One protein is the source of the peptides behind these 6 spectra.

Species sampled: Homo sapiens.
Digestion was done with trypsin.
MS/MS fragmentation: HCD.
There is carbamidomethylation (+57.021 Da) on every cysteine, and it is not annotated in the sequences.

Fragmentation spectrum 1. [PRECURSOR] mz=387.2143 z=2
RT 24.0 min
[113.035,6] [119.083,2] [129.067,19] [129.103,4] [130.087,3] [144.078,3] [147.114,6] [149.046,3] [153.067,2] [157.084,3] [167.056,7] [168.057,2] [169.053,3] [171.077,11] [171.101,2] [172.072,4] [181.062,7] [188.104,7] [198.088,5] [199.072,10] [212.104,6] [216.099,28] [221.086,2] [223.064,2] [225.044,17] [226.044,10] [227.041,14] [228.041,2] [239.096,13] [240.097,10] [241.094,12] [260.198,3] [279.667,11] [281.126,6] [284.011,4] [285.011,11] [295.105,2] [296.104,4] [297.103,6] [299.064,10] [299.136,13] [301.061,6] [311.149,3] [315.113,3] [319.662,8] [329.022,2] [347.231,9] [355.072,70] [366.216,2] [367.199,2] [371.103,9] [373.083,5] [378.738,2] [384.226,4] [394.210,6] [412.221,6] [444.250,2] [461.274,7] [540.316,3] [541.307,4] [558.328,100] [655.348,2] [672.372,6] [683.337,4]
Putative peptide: TNPNSIK
Estimated confidence: firm, 99%
Fragment assignments: [(129.10, "y1-H2O"), (130.09, "y1-NH3"), (147.11, "y1"), (188.10, "a2"), (198.09, "b2-H2O"), (199.07, "b2-NH3"), (216.10, "b2"), (260.20, "y2"), (279.67, "y5++"), (281.13, "internal-PNS-H2O"), (299.14, "internal-PNS"), (347.23, "y3"), (412.22, "internal-PNSI"), (444.25, "y4-NH3"), (461.27, "y4"), (540.32, "y5-H2O"), (541.31, "y5-NH3"), (558.33, "y5"), (655.35, "y6-NH3"), (672.37, "y6")]

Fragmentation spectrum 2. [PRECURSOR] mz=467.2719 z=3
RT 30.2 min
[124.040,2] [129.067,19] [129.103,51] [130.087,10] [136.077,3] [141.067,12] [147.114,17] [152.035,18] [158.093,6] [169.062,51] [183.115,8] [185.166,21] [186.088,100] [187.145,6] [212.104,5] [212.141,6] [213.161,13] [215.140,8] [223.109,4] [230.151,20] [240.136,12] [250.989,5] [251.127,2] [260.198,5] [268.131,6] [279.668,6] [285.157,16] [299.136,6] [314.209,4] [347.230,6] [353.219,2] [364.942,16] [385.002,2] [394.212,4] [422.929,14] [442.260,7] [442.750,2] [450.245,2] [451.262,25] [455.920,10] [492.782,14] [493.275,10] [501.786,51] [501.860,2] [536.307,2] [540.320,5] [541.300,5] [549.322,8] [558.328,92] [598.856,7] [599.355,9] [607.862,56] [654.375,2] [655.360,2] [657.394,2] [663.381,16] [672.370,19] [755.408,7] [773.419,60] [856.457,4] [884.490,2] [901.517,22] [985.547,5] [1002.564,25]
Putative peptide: GQVLTKTNPNSIK
Estimated confidence: firm, 99%
Fragment assignments: [(129.10, "y1-H2O"), (130.09, "y1-NH3"), (147.11, "y1"), (158.09, "a2"), (169.06, "b2-NH3"), (185.17, "internal-VL-CO"), (186.09, "b2"), (187.15, "internal-LT-CO"), (212.10, "internal-NP"), (212.14, "internal-TK-H2O"), (213.16, "internal-VL"), (215.14, "internal-LT"), (230.15, "internal-TK"), (260.20, "y2"), (268.13, "b3-NH3"), (279.67, "y5++"), (285.16, "b3"), (299.14, "internal-PNS"), (314.21, "internal-VLT"), (347.23, "y3"), (442.26, "y8-H2O++"), (442.75, "y8-NH3++"), (451.26, "y8++"), (492.78, "y9-H2O++"), (493.28, "y9-NH3++"), (501.79, "y9++"), (540.32, "y5-H2O"), (541.30, "y5-NH3"), (549.32, "y10-H2O++"), (558.33, "y5"), (598.86, "y11-H2O++"), (599.36, "y11-NH3++"), (607.86, "y11++"), (663.38, "y12-NH3++"), (672.37, "y6"), (755.41, "y7-H2O"), (773.42, "y7"), (884.49, "y8-NH3"), (901.52, "y8"), (1002.56, "y9")]

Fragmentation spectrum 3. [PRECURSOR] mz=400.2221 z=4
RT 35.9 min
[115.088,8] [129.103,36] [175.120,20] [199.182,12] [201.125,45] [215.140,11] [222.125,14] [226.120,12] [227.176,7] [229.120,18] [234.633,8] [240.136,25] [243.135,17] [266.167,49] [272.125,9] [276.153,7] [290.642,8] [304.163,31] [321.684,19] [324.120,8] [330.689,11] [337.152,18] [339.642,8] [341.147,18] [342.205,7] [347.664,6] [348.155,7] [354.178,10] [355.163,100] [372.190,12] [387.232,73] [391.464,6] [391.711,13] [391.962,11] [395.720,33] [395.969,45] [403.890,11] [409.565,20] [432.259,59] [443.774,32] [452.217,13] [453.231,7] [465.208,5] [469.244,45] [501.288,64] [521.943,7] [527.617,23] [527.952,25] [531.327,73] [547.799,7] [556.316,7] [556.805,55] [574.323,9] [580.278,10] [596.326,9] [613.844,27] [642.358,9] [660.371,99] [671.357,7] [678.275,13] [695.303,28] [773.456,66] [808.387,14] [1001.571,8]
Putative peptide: QKDPQDILEVKER
Estimated confidence: firm, 99%
Fragment assignments: [(175.12, "y1"), (199.18, "internal-IL-CO"), (201.13, "internal-DI-CO"), (215.14, "internal-LE-CO"), (226.12, "b4-H2O++"), (227.18, "internal-IL"), (229.12, "internal-DI"), (240.14, "b2-NH3"), (243.14, "internal-LE"), (266.17, "y4++"), (290.64, "b5-NH3++"), (304.16, "y2"), (321.68, "y5-H2O++"), (330.69, "y5++"), (341.15, "internal-DPQ"), (342.21, "internal-DIL"), (347.66, "b6-H2O++"), (348.16, "b6-NH3++"), (354.18, "b3-H2O"), (355.16, "b3-NH3"), (372.19, "b3"), (387.23, "y6++"), (395.72, "precursor-H2O++++"), (395.97, "precursor-NH3++++"), (409.57, "y10+++"), (432.26, "y3"), (443.77, "y7++"), (452.22, "b4-NH3"), (469.24, "b4"), (501.29, "y8++"), (531.33, "y4"), (556.32, "y9-H2O++"), (556.81, "y9-NH3++"), (580.28, "b5-NH3"), (613.84, "y10++"), (642.36, "y5-H2O"), (660.37, "y5"), (671.36, "y11++"), (695.30, "b6-NH3"), (773.46, "y6"), (808.39, "b7-NH3"), (1001.57, "y8")]

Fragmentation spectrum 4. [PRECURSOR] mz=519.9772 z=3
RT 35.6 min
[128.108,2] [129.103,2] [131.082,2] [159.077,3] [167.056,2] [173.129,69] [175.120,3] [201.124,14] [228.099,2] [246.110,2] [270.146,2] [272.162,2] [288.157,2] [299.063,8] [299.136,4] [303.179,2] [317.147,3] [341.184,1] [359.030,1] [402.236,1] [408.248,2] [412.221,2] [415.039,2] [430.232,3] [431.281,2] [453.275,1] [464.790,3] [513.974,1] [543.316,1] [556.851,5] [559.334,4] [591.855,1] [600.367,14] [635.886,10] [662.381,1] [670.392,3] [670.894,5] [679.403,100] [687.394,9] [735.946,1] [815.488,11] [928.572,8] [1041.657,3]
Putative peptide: SISASALLKQQKQR
Estimated confidence: firm, 99%
Fragment assignments: [(131.08, "internal-SA-CO"), (159.08, "internal-SA"), (173.13, "a2"), (175.12, "y1"), (201.12, "b2"), (228.10, "internal-SAS-H2O"), (246.11, "internal-SAS"), (270.15, "b3-H2O"), (272.16, "internal-ISA"), (288.16, "b3"), (303.18, "y2"), (317.15, "internal-SASA"), (341.18, "b4-H2O"), (408.25, "y6++"), (464.79, "y7++"), (513.97, "precursor-H2O+++"), (556.85, "y9++"), (559.33, "y4"), (591.86, "y10-NH3++"), (600.37, "y10++"), (635.89, "y11++"), (670.39, "y12-H2O++"), (670.89, "y12-NH3++"), (679.40, "y12++"), (687.39, "y5"), (735.95, "y13++"), (815.49, "y6"), (928.57, "y7"), (1041.66, "y8")]

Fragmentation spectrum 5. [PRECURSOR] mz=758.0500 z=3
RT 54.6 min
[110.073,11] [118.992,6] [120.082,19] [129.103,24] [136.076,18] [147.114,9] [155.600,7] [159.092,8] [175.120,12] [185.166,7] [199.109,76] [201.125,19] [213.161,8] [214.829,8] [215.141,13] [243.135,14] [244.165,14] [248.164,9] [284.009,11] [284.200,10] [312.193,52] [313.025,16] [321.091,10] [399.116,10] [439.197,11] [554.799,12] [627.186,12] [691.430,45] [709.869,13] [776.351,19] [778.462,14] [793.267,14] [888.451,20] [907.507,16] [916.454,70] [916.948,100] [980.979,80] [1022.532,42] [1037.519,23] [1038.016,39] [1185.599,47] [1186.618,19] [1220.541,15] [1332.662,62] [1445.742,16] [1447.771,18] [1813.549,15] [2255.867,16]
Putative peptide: (ac)-GVLEGDDVLFYDESPPPRPK
Estimated confidence: firm, 99%
Fragment assignments: [(120.08, "Imm-F"), (129.10, "y1-H2O"), (136.08, "Imm-Y"), (147.11, "y1"), (185.17, "internal-VL-CO"), (199.11, "b2"), (213.16, "internal-VL"), (215.14, "internal-LE-CO"), (243.14, "internal-LE"), (244.17, "y2"), (284.20, "a3"), (312.19, "b3"), (691.43, "y6"), (778.46, "y7"), (907.51, "y8"), (916.45, "y16++"), (916.95, "y16++ M+1"), (980.98, "y17++"), (1022.53, "y9"), (1037.52, "y18++"), (1038.02, "y18++ M+1"), (1185.60, "y10"), (1332.66, "y11"), (1445.74, "y12")]

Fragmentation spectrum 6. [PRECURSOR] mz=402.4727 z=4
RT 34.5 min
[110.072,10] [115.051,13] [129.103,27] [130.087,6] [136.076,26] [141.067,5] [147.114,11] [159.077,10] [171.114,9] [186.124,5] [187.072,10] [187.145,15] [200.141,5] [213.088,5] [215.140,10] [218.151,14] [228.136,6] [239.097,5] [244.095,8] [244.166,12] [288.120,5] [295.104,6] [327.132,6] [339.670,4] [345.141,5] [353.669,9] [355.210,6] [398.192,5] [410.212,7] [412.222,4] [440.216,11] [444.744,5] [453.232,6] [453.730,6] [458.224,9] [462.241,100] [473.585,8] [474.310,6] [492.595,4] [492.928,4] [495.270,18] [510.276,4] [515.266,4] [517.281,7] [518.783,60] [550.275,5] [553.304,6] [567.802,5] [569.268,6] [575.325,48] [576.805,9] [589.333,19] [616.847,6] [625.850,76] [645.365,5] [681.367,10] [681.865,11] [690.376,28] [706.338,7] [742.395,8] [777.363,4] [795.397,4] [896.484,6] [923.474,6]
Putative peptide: IGGETLLPRGEEHAK
Estimated confidence: firm, 99%
Fragment assignments: [(110.07, "Imm-H"), (115.05, "internal-GG"), (129.10, "y1-H2O"), (130.09, "y1-NH3"), (147.11, "y1"), (159.08, "internal-GE-CO"), (171.11, "b2"), (187.07, "internal-GE"), (187.15, "internal-TL-CO"), (200.14, "a3"), (215.14, "internal-TL"), (218.15, "y2"), (228.14, "b3"), (244.10, "internal-GGE"), (288.12, "internal-GET"), (345.14, "internal-GGET"), (355.21, "y3"), (440.22, "b5-H2O"), (453.23, "y8-H2O++"), (453.73, "y8-NH3++"), (458.22, "b5"), (462.24, "y8++"), (518.78, "y9++"), (553.30, "b6-H2O"), (569.27, "internal-PRGEE"), (575.33, "y10++"), (616.85, "y11-H2O++"), (625.85, "y11++"), (681.37, "y12-H2O++"), (681.87, "y12-H2O++ M+1"), (690.38, "y12++"), (923.47, "y8")]

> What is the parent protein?
Protein MCM10 homolog (MCM10, Q7L590).

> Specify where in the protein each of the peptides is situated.
SISASALLKQQKQR (555-568), GVLEGDDVLFYDESPPPRPK (631-650), GQVLTKTNPNSIK (670-682), TNPNSIK (676-682), QKDPQDILEVKER (685-697), IGGETLLPRGEEHAK (855-869).

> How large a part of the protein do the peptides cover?
The coverage comes to 75 of 875 residues, or 9%.